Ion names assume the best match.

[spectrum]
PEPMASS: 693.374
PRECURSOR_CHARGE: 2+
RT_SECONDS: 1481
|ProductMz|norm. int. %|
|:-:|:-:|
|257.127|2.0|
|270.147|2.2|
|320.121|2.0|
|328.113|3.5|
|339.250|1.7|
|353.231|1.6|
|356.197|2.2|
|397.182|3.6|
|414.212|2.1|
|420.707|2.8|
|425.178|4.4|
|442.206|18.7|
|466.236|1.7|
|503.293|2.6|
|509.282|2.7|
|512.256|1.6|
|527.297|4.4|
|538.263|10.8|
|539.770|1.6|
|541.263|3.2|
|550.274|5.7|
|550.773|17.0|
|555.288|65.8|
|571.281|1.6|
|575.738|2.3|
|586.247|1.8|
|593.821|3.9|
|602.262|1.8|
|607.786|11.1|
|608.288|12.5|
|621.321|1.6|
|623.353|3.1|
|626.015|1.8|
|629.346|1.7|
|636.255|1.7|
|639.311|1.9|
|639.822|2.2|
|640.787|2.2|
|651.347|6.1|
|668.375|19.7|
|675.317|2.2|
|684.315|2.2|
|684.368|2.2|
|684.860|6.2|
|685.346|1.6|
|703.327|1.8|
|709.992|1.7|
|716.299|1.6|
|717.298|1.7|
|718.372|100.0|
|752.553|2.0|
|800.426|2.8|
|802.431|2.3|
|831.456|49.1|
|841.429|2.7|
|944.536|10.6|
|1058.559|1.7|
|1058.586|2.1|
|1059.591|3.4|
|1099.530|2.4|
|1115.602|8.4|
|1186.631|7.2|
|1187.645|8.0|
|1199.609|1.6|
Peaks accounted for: -
What it could be: unidentified
Precursor neutral mass: 1384.733 Da

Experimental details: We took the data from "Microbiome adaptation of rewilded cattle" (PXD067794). Sample origin: Bos taurus. Recorded for this sample: material: feces; setting: rewilded free-ranging herd, forest and coastal foraging; extract: microbial cell protein, in-gel tryptic digest. Cleavage enzyme: trypsin. MS/MS acquired on timsTOF Pro.